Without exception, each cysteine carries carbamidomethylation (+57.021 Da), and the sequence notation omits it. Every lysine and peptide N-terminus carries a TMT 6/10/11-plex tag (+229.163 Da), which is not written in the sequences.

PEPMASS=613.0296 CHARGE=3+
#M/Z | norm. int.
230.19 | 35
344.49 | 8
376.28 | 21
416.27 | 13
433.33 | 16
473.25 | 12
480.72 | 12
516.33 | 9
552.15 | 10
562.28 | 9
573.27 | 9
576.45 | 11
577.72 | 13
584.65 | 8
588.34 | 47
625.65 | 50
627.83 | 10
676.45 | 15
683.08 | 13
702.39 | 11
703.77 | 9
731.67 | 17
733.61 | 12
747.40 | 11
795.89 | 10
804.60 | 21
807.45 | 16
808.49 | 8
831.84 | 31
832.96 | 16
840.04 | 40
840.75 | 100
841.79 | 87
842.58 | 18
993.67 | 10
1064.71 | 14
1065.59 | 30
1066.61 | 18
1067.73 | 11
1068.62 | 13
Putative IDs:
#1 NEDFAANLKK: 0.99
PTMs: only the fixed ones | Formula: C74[13C]12H140N17[15N]3O23 | Theoretical neutral mass: 1836.0714 Da | Explained intensity: 24% | Backbone bonds with an ion: 7 of 9 | From protein: Tetratricopeptide repeat protein (PECAL_3P09880, A0A8J2WYH1) | Protein positions: 175-184 | Observed mass: 1836.067 Da
Ions assigned: y(1) (376.28) | b(2) (473.25) | y(5)(2+) (516.33) | y(6)(2+) (552.15) | b(3) (588.34) | y(7)(2+) (625.65) | y(8)(2+) (683.08) | b(9)(2+) (731.67) | y(2) (733.61) | y(9)(2+) (747.40)

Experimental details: The material is from Pelagomonas calceolata. Sample details: strain: CCMP1756; material: cells; medium: Aquil synthetic seawater; mixed conditions: iron replete, deplete and resupply at high and low light, day and night, plus pooled reference; fraction: 3. Protease used: trypsin. Instrument and fragmentation method: LTQ Orbitrap Velos, CID. Expect fragment mass errors of up to 0.5 m/z.